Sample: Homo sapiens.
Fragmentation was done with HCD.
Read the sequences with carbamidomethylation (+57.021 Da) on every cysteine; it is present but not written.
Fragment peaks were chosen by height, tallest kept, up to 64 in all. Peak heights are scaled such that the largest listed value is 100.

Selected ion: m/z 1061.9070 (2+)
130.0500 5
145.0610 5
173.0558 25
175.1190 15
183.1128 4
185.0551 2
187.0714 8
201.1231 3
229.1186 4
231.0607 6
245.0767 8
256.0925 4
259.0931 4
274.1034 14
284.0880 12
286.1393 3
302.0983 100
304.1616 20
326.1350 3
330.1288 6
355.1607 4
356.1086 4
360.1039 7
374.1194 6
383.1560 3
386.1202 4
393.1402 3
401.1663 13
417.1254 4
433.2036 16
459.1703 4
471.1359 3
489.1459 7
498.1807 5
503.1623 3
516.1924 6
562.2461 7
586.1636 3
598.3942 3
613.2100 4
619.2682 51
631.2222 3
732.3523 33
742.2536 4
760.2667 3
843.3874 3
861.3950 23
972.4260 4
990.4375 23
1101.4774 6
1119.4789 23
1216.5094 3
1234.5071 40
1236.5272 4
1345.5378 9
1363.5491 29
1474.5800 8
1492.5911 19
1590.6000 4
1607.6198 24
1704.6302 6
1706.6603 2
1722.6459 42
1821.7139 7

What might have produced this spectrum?
DGEVDDEEDEEELGEEER (secure)

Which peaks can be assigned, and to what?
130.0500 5 ?
145.0610 5 a2
173.0558 25 b2
175.1190 15 y1
183.1128 4 ?
185.0551 2 ?
187.0714 8 int GE
201.1231 3 int EV-CO
229.1186 4 int EV
231.0607 6 int DD
245.0767 8 int DE
256.0925 4 ?
259.0931 4 int EE
274.1034 14 a3
284.0880 12 b3-H2O
286.1393 3 int GEV
302.0983 100 b3
304.1616 20 y2
326.1350 3 ?
330.1288 6 int VDD
355.1607 4 ?
356.1086 4 int DEE-H2O
360.1039 7 int DDE
374.1194 6 int DEE
383.1560 3 b4-H2O
386.1202 4 ?
393.1402 3 ?
401.1663 13 b4
417.1254 4 ?
433.2036 16 y3
459.1703 4 int EVDD
471.1359 3 ?
489.1459 7 int DDEE
498.1807 5 b5-H2O
503.1623 3 int EEDE
516.1924 6 b5
562.2461 7 y4
586.1636 3 ?
598.3942 3 ?
613.2100 4 b6-H2O
619.2682 51 y5
631.2222 3 b6
732.3523 33 y6
742.2536 4 b7-H2O
760.2667 3 b7
843.3874 3 y7-H2O
861.3950 23 y7
972.4260 4 y8-H2O
990.4375 23 y8
1101.4774 6 y9-H2O
1119.4789 23 y9
1216.5094 3 ?
1234.5071 40 y10
1236.5272 4 ?
1345.5378 9 y11-H2O
1363.5491 29 y11
1474.5800 8 y12-H2O
1492.5911 19 y12
1590.6000 4 y13-NH3
1607.6198 24 y13
1704.6302 6 y14-H2O
1706.6603 2 ?
1722.6459 42 y14
1821.7139 7 y15

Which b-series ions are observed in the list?
b2, b3, b4, b5, b6 and b7.

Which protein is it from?
Acidic leucine-rich nuclear phosphoprotein 32 family member A (ANP32A, P39687), residues 216 to 233.